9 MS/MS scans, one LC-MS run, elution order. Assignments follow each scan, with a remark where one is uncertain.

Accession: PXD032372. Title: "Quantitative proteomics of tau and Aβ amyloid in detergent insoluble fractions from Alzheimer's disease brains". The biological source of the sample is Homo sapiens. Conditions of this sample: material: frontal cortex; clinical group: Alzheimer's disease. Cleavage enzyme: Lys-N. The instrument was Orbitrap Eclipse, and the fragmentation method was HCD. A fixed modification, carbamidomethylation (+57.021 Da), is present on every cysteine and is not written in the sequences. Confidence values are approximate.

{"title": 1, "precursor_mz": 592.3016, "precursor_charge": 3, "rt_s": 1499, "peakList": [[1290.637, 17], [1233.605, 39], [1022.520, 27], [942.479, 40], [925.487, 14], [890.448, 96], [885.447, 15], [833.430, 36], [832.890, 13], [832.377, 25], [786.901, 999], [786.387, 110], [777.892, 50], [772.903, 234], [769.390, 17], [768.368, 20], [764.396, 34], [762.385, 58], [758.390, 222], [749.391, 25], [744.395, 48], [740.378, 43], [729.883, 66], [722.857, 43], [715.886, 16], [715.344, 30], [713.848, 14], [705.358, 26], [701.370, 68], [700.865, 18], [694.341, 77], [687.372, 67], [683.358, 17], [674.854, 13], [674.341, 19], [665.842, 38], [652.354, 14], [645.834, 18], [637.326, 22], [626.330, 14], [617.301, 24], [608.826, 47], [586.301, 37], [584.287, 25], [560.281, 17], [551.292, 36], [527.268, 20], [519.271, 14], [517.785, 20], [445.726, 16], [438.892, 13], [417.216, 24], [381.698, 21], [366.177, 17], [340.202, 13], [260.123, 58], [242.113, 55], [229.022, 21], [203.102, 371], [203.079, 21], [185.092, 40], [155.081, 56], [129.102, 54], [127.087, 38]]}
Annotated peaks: 203.102 -> y2+ +PS; 260.123 -> y3+ +G; 715.344 -> y9+; 786.387 -> y10+ +A; 885.447 -> y11+ +V; 942.479 -> y12+ +G; 340.202 -> b4+; 551.292 -> b7+ +PGG; 705.358 -> b9+ +PG; 762.385 -> b10+ +G; 381.698 -> b10++; 833.430 -> b11+ +A; 417.216 -> b11++; 890.448 -> b12+ +G; 445.726 -> b12++; 608.826 -> b15++ +VAR; 665.842 -> b17++ +GG; 701.370 -> b18++ +A; 729.883 -> b19++ +G; 758.390 -> b20++ +G; 786.901 -> b21++ +G; 185.092 -> y2-H2O+; 242.113 -> y3-H2O+; 768.368 -> y10-H2O+; 527.268 -> y14-NH3++; 749.391 -> b20-H2O++; 777.892 -> b21-H2O++; 586.301 -> p-H2O+++; 127.087 -> int GP-CO; 155.081 -> int GP; 366.177 -> int PGPGG
Candidate: KGPGPGGPGGAGVARGGAGGGPS [0.99]

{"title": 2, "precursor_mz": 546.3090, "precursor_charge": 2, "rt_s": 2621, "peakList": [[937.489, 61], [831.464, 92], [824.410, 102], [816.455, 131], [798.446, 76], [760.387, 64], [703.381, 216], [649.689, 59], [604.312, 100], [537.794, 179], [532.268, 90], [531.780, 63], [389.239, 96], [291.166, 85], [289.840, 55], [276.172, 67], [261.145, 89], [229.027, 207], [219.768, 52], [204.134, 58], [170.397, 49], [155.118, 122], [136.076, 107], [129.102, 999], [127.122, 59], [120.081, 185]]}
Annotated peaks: 261.145 -> y2+ +LE; 389.239 -> y3+ +K; 816.455 -> y8+; 276.172 -> b2+ +KF; 604.312 -> b6+; 703.381 -> b7+ +V; 831.464 -> b8+ +K; 798.446 -> y8-H2O+; 537.794 -> p-NH3++; 120.081 -> F immonium
Candidate: KFAADAVKLE [0.90]

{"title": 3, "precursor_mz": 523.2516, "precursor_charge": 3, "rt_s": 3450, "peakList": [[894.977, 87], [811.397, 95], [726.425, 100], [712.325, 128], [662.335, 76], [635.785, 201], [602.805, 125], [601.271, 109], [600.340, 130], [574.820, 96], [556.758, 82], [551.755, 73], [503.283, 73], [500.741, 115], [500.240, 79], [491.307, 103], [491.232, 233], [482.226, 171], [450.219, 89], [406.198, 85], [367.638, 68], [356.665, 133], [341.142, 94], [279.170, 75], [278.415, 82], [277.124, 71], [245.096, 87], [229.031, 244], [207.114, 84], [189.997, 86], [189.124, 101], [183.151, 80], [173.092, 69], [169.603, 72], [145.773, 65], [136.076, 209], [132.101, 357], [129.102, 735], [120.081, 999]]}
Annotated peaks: 132.101 -> y1+ +L; 279.170 -> y2+ +F; 712.325 -> b7+; 356.665 -> b7++; 811.397 -> b8+ +V; 406.198 -> b8++; 500.240 -> b10++ +ST; 601.271 -> b12++ +MA; 120.081 -> b3-H2O++; 491.232 -> b10-H2O++; 556.758 -> b11-H2O++; 635.785 -> b13-H2O++; 500.741 -> b10++ 13C
Candidate: KGACASHVSTMASFL selected as M+1 [0.90]

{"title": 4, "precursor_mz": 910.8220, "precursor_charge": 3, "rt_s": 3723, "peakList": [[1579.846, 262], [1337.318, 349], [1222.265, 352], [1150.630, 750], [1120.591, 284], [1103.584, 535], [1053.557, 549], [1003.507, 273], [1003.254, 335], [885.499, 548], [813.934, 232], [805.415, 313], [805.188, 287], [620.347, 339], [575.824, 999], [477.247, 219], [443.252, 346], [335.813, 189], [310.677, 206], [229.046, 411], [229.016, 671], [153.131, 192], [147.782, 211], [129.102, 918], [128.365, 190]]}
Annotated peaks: 620.347 -> y6+; 310.677 -> y6++; 885.499 -> y9+ +PPA; 443.252 -> y9++; 1150.630 -> y12+ +PPA; 575.824 -> y12++; 813.934 -> y18++; 1103.584 -> b13+; 1579.846 -> b19+; 805.415 -> y18-NH3++; 477.247 -> int PGPAPG
Candidate: KISPSGPGGPGPAPGPGPAPPAPPAPPPRGP selected as M+1 [0.60]; alternatively another sequence or form [0.40]

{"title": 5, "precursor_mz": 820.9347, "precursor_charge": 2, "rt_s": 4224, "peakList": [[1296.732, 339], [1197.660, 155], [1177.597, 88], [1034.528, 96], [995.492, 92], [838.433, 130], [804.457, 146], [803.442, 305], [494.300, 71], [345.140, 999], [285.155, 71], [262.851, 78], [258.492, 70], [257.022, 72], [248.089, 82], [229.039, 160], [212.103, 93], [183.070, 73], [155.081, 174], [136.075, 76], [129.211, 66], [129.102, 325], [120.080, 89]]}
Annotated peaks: 248.089 -> y3+ +GGD; 345.140 -> y4+ +P; 838.433 -> y9+; 803.442 -> b7+; 1197.660 -> b11+; 1296.732 -> b12+ +V; 155.081 -> int PG; 212.103 -> int PGG; 285.155 -> int GIN; 494.300 -> int PPTVV; 136.075 -> Y immonium
Candidate: KVGINYQPPTVVPGGD [0.90]

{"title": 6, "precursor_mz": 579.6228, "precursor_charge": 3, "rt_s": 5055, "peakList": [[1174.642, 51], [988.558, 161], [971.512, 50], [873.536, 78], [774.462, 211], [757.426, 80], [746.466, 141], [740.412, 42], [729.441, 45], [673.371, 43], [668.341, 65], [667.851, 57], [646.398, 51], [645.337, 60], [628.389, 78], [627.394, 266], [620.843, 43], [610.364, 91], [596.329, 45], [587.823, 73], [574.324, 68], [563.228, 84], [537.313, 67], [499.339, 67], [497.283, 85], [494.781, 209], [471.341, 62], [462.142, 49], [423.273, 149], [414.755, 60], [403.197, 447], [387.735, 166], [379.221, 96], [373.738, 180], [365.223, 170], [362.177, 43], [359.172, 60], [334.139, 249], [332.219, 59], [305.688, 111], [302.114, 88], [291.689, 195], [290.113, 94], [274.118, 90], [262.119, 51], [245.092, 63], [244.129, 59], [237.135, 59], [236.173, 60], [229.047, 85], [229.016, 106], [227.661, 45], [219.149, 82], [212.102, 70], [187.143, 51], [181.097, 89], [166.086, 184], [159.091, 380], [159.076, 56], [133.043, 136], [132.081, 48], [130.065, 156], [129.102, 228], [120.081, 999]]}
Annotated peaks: 166.086 -> y1+ +F; 403.197 -> y4+ +PT(-18.01)G; 563.228 -> y5+ +C; 499.339 -> b4+; 627.394 -> b5+ +Q; 774.462 -> b6+ +F; 387.735 -> b6++; 873.536 -> b7+ +V; 988.558 -> b8+ +D; 494.781 -> b8++; 1174.642 -> b9+ +W; 587.823 -> b9++; 667.851 -> b10++ +C; 610.364 -> b5-NH3+; 305.688 -> b5-NH3++; 757.426 -> b6-NH3+; 379.221 -> b6-NH3++; 471.341 -> a4+; 746.466 -> a6+; 181.097 -> int PT(-18.01); 274.118 -> int DW-CO; 302.114 -> int DW; 462.142 -> int DWC; 120.081 -> F immonium; 133.043 -> C(cam) immonium; 159.091 -> W immonium
Candidate: KRTIQFVDWCPT(-18.01)GF [0.85]; alternatively another sequence or form [0.15]

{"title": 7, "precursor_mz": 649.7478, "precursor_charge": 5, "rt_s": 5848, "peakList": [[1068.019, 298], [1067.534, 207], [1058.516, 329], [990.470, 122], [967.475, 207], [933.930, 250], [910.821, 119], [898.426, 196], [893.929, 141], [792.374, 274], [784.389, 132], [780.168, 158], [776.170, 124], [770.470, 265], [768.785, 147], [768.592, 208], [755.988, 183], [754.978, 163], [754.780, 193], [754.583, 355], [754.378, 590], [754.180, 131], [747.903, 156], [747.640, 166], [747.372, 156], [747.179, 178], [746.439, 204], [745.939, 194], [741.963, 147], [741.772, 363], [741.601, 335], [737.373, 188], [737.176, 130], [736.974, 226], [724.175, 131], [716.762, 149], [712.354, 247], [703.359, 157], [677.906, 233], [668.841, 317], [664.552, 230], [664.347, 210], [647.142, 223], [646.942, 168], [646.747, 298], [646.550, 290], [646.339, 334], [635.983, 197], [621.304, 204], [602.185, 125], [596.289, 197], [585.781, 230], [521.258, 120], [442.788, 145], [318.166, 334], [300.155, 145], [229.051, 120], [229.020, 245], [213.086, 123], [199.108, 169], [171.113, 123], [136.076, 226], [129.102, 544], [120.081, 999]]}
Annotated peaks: 442.788 -> y7++; 677.906 -> y11++; 741.963 -> y12++ +K; 770.470 -> y13++ +G; 910.821 -> y23+++; 1058.516 -> b19-NH3++; 646.339 -> p-NH3^5; 136.076 -> Y immonium
Candidate: KEDAAN(+0.98)NYARGHYTIGKEIIDLVLDRIR [0.25]; alternatively KEDAANN(+0.98)YARGHYTIGKEIIDLVLDRIR [0.20]; alternatively KEDAANNYARGHYTIGKEIIDLVLDRIR selected as M+1 [0.05]; alternatively another sequence or form [0.50]

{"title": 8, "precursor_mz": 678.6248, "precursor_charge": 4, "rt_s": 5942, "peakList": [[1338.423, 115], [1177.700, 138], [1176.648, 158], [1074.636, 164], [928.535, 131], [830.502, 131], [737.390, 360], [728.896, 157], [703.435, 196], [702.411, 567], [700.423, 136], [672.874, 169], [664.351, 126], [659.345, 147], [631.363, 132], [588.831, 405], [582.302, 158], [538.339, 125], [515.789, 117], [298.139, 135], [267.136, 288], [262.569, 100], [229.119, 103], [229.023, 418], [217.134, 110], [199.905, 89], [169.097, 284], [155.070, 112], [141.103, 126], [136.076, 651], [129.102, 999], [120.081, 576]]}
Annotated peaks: 267.136 -> y2+ +TF; 702.411 -> y6+; 830.502 -> y7+ +K; 1074.636 -> y9+ +PF; 1176.648 -> b10+; 588.831 -> b10++; 672.874 -> b12++ +PA; 737.390 -> b13++ +E; 169.097 -> b2-NH3+; 120.081 -> b3-H2O++; 664.351 -> b12-NH3++; 728.896 -> b13-NH3++; 298.139 -> int PAE; 136.076 -> Y immonium
Candidate: KGAFRIEINFPAEYPFKPPKITF selected as M+1 [0.90]

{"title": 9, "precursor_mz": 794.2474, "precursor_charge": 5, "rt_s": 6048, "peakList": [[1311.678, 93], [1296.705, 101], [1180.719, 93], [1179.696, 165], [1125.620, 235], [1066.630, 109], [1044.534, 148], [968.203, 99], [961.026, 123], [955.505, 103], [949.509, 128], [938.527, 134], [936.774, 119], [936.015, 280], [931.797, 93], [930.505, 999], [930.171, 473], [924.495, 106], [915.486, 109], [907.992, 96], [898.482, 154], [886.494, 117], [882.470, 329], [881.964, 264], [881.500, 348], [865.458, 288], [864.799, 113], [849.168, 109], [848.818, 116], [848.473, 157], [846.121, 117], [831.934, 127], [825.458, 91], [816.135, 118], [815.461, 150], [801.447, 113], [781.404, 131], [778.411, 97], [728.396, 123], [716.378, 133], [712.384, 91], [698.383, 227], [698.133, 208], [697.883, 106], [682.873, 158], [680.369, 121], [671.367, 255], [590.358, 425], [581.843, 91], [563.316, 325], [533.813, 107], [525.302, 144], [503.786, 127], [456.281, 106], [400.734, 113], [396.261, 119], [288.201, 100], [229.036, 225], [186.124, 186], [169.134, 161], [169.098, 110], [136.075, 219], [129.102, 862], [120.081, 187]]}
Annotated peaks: no assignments
Candidate: not identified